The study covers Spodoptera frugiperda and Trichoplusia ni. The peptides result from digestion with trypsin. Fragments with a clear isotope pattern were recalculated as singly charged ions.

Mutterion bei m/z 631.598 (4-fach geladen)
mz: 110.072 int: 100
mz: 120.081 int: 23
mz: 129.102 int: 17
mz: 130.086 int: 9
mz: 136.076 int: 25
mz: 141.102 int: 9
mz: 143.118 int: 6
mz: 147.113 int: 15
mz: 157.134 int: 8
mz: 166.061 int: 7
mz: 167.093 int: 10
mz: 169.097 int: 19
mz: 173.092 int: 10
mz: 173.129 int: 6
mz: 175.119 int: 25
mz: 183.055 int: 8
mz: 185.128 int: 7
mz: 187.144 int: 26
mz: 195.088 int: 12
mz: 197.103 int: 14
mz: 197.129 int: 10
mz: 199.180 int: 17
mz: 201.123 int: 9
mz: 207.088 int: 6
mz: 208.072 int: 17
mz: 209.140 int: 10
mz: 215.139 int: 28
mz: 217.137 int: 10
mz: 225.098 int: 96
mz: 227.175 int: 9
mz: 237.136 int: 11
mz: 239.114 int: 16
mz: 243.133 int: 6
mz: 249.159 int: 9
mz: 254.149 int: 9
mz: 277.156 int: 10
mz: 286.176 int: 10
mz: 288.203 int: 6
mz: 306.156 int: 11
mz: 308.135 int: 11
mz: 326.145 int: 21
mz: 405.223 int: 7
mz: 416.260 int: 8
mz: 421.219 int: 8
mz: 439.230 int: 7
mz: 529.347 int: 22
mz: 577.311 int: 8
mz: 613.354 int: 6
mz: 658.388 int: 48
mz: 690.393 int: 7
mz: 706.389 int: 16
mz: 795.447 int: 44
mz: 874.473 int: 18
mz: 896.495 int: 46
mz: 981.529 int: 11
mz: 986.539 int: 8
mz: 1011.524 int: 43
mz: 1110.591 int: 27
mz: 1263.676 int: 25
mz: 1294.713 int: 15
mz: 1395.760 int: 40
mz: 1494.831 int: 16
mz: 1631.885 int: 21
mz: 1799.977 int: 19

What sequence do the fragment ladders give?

Neutral mass 2522.363 Da (precursor m/z 631.598, 4+).

y fragments, read from the C-terminus, starting with one water and one proton (19.018):
y1 175.119: +156.101 = R
y2 288.203: +113.084 = L/I
y3 416.260: +128.057 = Q
y4 529.347: +113.087 = L/I
y5 658.388: +129.041 = E
y6 795.447: +137.059 = H
y7 896.495: +101.048 = T
y8 1011.524: +115.029 = D
y9 1110.591: +99.067 = V
y11 1294.713: +184.122 = maybe A + L/I; order not shown
y12 1395.760: +101.047 = T
y13 1494.831: +99.071 = V
y14 1631.885: +137.054 = H
y16 1799.977: +168.092 = maybe A + P; order not shown
Step from the final y ion to the whole peptide (MH+): 723.39 = a stretch of undetermined residues

From a start of one proton (1.007), the b ions read from the N-terminal end:
b2 225.098: +224.091 = maybe H + S; order not shown
b3 326.145: +101.047 = T
b4 439.230: +113.085 = L/I

The complement of y 1799.977 lies 285.17 from b 439.230: a stretch of undetermined residues

These singly charged ions give only part of the sequence: [224.091]TL[285.17][168.092]HVT[184.122]VDTHELQLR. I and L are not distinguished.

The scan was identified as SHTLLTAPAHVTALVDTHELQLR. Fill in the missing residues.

Gap 224.091 -> SH (224.091)
Gap 285.17 -> LTA (285.169)
Gap 168.092 -> PA (168.090)
Gap 184.122 -> AL (184.121)
Its calculated mass is 2522.361 Da, and the precursor gives 2522.363.

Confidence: 0.99
Labelled peaks: 175.119 [y1], 288.203 [y2], 416.260 [y3], 529.347 [y4], 658.388 [y5], 795.447 [y6], 896.495 [y7], 1011.524 [y8], 1110.591 [y9], 1294.713 [y11], 1395.760 [y12], 1494.831 [y13], 1631.885 [y14], 1799.977 [y16], 986.539 [y18^2+], 225.098 [b2], 326.145 [b3], 439.230 [b4], 207.088 [b2-18], 308.135 [b3-18], 421.219 [b4-18], 706.389 [b7-18], 874.473 [b9-18], 197.103 [a2], 141.102 [int. AP-28], 157.134 [int. AL-28], 169.097 [int. AP], 173.092 [int. TA], 173.129 [int. VT-28], 185.128 [int. AL], 187.144 [int. TL-28], 197.129 [int. TL-18], 199.180 [int. LL-28], 201.123 [int. VT], 209.140 [int. HV-28], 215.139 [int. TL], 227.175 [int. LL], 237.136 [int. HV], 239.114 [int. HT], 243.133 [int. EL], 286.176 [int. LTA], 306.156 [int. PAH], 405.223 [int. PAHV], 577.311 [int. PAHVTA], 110.072 [immonium H]